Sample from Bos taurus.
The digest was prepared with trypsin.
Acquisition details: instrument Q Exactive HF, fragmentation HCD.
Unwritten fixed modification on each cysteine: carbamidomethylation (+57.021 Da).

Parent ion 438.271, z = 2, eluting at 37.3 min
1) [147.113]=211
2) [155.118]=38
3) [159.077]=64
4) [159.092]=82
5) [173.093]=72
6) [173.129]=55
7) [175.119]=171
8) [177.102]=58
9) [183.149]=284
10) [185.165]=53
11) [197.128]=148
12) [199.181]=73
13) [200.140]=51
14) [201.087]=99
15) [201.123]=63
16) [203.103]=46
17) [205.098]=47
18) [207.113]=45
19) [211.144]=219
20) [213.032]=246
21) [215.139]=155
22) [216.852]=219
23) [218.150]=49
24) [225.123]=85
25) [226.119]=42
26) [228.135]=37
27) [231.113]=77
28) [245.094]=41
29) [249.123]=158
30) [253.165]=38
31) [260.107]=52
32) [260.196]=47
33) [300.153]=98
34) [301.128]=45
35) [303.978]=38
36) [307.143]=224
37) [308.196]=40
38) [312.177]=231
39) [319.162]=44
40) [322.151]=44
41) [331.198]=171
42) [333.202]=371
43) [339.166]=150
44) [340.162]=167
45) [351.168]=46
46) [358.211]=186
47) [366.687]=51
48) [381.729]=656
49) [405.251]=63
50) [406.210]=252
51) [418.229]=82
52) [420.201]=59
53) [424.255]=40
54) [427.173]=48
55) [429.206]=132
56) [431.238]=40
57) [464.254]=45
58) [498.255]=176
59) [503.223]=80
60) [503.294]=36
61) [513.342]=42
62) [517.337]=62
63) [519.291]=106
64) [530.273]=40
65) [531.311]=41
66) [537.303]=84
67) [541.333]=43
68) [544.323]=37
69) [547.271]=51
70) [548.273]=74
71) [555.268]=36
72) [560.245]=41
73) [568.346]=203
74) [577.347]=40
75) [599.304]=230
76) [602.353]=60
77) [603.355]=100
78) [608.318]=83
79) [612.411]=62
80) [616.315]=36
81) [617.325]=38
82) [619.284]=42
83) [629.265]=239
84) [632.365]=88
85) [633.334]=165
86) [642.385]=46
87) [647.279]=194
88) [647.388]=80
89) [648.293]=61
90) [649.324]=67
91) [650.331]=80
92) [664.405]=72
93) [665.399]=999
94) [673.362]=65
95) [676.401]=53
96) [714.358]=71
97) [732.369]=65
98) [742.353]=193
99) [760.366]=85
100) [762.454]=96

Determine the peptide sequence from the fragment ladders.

The uncharged mass of the precursor at m/z 438.271 (2+) is 874.527 Da.

We read the y series from the C-terminus, starting from water plus a proton (19.018):
y1 147.113: +128.095 = K
y3 358.211: +211.098 = a gap consistent with N + P
y5 568.346: +210.135 = a gap consistent with L/I + P
y6 665.399: +97.053 = P
y7 762.454: +97.055 = P
MH+ exceeds the last y ion by 113.08, corresponding to L/I

b series (read from the N-terminus; start 1.007, a proton):
b2 211.144: +210.137 = a gap consistent with L/I + P
b3 308.196: +97.052 = P
b4 405.251: +97.055 = P

The complement of y 358.211 lies 113.08 from b 405.251: L/I

So far the sequence reads LPPPL<211.098>K, with masses in place of the unread parts. L stands for leucine or isoleucine, which have the same mass.

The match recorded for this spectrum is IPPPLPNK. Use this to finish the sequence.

Gap 211.098 -> PN (211.096)
Whole peptide: calculated 874.528 Da, measured 874.527.

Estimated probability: 99%
Identified fragments: {"147.113": "y1", "358.211": "y3", "568.346": "y5", "665.399": "y6", "333.202": "y6++", "762.454": "y7", "381.729": "y7++", "211.144": "b2", "308.196": "b3", "405.251": "b4", "183.149": "a2", "519.291": "internal PPLPN"}